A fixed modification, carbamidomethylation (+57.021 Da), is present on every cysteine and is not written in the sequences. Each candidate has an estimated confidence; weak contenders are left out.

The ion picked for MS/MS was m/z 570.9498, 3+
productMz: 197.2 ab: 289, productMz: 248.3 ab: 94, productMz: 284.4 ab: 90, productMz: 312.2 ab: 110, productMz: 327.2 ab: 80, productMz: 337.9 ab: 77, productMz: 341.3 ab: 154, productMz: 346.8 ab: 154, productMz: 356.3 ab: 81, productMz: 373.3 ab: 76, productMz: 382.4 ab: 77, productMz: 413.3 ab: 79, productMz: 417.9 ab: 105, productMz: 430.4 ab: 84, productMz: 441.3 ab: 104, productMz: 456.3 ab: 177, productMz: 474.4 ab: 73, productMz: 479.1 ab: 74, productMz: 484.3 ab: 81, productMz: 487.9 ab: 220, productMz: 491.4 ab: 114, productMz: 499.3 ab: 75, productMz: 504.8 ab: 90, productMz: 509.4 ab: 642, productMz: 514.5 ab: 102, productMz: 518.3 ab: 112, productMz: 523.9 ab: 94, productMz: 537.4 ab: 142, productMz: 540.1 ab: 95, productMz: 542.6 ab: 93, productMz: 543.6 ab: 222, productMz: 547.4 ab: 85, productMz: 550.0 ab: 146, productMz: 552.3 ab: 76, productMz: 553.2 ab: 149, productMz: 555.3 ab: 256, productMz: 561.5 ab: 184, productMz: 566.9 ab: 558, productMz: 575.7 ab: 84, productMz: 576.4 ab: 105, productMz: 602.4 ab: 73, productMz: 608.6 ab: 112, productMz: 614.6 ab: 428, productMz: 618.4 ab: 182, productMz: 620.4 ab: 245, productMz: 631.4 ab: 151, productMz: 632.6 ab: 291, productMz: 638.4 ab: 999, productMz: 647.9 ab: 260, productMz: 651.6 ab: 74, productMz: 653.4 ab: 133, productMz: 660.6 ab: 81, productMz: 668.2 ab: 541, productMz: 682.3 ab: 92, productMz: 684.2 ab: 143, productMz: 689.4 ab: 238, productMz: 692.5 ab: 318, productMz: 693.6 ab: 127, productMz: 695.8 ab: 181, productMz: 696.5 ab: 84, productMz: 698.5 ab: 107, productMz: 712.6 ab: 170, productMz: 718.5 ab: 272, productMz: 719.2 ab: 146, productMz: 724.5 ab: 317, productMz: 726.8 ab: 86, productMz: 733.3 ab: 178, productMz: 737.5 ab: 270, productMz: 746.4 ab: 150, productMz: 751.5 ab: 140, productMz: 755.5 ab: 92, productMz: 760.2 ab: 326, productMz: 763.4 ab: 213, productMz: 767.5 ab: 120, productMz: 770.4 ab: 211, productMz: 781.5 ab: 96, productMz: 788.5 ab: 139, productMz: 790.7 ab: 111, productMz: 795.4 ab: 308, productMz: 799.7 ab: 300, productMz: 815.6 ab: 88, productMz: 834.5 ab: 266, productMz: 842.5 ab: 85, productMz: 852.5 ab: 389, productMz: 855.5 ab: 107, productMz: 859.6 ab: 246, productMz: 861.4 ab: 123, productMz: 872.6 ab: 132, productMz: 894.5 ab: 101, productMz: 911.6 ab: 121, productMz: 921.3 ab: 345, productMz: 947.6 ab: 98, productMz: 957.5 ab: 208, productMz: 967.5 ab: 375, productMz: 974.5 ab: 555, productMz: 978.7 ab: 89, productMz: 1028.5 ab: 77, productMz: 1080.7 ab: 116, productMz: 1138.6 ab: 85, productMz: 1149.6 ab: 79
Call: IKNQM[Oxidation]LDDVEGGFTK
Certainty: confident, 99%
Modified residues: oxidation on M5; Error: -1.1 ppm; Intensity explained: 31%; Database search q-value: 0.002; Neutral mass: 1709.828 Da; Order not fixed by the main ion series: K2-N3, G11-F13, T14-K15
Peaks accounted for:
* 248.3 = y_2
* 509.4 = y_5
* 638.4 = y_6
* 737.5 = y_7
* 852.5 = y_8
* 967.5 = y_9
* 1080.7 = y_10
* 614.6 = y_11(2+)
* 799.7 = y_14(2+)
* 356.3 = b_3
* 631.4 = b_5
* 859.6 = b_7
* 430.4 = b_7(2+)
* 974.5 = b_8
* 487.9 = b_8(2+)
* 537.4 = b_9(2+)
* 491.4 = y_5-H2O
* 620.4 = y_6-H2O
* 479.1 = b_8-H2O(2+)
* 484.3 = b_4 or y_9(2+)

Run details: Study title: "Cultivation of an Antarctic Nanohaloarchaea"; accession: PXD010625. Recorded for this sample: run type: fraction series; organism: Candidatus Nanohaloarchaeum antarcticus with Halorubrum lacusprofundi (enrichment co-culture); material: cells (whole cell protein extract); extract: SDS-PAGE gel slice, in-gel trypsin digest; fraction: gel slice 95-175 kDa. Digestion was done with trypsin. Acquisition was done on Orbitrap Fusion Lumos. Low-resolution MS/MS; allow 0.5 m/z on fragment masses.